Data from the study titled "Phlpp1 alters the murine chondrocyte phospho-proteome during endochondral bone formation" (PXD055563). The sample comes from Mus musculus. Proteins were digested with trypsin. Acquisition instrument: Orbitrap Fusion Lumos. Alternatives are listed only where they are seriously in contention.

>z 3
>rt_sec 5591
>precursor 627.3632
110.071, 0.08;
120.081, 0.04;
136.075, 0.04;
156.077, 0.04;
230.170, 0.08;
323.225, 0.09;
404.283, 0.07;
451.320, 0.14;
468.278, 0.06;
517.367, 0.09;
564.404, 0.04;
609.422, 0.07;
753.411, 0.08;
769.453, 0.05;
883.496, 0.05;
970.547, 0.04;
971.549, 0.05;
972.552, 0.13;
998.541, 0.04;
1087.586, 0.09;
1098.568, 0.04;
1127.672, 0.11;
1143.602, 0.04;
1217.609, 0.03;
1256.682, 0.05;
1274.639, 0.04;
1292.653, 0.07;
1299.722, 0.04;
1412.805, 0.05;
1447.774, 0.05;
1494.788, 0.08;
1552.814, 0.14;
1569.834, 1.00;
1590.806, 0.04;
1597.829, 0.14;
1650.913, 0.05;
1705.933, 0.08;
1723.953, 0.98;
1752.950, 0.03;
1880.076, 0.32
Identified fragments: none
Proposed sequence: none found
Observed mass: 1879.068 Da